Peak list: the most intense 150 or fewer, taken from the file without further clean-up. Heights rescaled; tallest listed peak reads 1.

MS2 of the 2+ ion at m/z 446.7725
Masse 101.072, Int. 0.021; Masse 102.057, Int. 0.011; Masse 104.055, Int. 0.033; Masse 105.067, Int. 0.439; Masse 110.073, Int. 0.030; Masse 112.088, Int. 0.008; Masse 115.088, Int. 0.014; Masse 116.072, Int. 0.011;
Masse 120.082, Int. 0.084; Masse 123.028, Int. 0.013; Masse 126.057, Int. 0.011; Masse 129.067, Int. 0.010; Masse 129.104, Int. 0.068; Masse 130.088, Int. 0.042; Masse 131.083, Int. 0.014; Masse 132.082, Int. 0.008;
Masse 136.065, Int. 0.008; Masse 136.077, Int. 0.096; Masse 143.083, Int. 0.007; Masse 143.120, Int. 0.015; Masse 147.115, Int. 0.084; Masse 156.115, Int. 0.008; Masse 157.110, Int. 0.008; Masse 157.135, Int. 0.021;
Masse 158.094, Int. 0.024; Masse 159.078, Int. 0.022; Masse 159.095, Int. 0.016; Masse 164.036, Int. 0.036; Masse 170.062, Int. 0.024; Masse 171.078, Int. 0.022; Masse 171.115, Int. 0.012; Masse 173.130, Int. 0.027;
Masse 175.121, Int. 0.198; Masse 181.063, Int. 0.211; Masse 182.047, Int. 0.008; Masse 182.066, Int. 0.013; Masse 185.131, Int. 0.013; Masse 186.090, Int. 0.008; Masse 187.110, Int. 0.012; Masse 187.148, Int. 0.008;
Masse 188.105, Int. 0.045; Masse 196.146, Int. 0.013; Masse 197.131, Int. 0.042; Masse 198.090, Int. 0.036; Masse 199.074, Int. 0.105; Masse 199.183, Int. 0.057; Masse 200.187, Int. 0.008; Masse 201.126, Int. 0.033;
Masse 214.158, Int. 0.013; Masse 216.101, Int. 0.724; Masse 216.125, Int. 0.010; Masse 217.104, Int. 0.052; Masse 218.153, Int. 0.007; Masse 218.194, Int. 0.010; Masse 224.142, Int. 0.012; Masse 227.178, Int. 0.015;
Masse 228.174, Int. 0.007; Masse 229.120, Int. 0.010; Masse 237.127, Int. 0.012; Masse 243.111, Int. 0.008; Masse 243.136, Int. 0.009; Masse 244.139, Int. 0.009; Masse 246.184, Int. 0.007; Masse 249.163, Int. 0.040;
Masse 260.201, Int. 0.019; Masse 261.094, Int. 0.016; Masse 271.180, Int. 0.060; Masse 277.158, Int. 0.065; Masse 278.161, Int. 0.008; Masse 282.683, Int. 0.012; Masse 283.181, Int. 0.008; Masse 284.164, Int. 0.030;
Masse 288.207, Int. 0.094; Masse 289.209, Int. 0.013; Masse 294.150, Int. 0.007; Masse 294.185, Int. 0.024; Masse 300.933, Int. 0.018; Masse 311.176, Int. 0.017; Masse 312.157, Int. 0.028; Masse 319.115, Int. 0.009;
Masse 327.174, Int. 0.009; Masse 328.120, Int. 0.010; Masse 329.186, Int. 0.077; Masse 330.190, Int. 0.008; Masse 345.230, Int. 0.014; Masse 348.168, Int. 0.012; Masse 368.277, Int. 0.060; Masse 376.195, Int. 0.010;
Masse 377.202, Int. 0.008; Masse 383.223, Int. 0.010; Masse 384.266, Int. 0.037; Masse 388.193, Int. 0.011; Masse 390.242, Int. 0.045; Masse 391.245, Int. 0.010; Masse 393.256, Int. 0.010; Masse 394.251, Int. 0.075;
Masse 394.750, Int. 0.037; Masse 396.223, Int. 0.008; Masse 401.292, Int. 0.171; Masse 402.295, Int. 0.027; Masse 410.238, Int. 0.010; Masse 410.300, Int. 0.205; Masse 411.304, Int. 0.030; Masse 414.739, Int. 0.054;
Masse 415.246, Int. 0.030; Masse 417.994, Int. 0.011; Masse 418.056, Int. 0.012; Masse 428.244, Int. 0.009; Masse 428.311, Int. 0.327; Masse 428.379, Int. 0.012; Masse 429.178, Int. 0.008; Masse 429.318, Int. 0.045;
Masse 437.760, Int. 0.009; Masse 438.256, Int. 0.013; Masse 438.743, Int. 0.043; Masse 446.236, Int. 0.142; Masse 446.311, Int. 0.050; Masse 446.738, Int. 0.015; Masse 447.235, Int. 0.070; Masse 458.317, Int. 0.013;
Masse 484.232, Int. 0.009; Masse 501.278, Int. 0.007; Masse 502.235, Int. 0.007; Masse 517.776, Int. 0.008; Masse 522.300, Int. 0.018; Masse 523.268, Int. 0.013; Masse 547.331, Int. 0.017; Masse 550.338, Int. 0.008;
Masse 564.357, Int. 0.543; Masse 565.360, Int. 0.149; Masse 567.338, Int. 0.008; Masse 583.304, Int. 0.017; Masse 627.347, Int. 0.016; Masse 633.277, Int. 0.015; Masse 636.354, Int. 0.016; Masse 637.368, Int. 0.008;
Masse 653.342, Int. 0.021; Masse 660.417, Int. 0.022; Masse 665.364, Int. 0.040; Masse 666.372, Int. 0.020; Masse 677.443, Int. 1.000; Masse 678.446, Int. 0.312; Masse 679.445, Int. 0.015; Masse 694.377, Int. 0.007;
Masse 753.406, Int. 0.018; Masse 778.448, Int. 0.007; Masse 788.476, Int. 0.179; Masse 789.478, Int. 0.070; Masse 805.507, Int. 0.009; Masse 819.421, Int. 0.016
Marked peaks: y5+ (677.443), b2+ (216.101), y4+ (564.357), y5+ iso1 (678.446), y1+ (175.121), y6-NH3+ (788.476), y3+ (401.292), y4+ iso1 (565.360), b2-NH3+ (199.074), Imm-Y (136.077), y2+ (288.207), b3+ (329.186), y6-NH3+ iso1 (789.478), int LY (277.158), y2-NH3+ (271.180), int LL-CO (199.183), b2+ iso1 (217.104), a2+ (188.105), int LYL (390.242), int LY-CO (249.163), y3-NH3+ (384.266), b2-H2O+ (198.090), b3-NH3+ (312.157), y3+ iso1 (402.295), y1-NH3+ (158.094), y5-NH3+ (660.417), Imm-Q (101.072), b3-H2O+ (311.176), y4-NH3+ (547.331), y5+ iso2 (679.445), int LL (227.178), precursor-NH3++ (438.256), y2+ iso1 (289.209), y4++ (282.683), int LYL iso1 (391.245), y6+ (805.507), int LY iso1 (278.161), Imm-R-NH3 (112.088), b3+ iso1 (330.190), y1-H2O+ (157.110), int LL-CO iso1 (200.187)
Leading candidate: SQLYLLR
Confidence in the match: 99%
Molecular formula: C41H69N11O11; Precursor error: +14.2 ppm; Share of listed intensity explained: 57%; Cleavages seen: 6 of 6; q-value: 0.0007; From protein: XRE family transcriptional regulator (KII88_04720, A0AB35FZU0); Position in protein: 7-13; Species: Leuconostoc gelidum; Order not fixed by the main ion series: none

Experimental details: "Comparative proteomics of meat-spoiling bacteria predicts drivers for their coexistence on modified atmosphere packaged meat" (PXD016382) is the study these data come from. Conditions of this sample: material: bacterial cells; medium: meat simulation medium; time: exponential growth phase. Digestion: trypsin. Acquired on Q Exactive HF-X with HCD.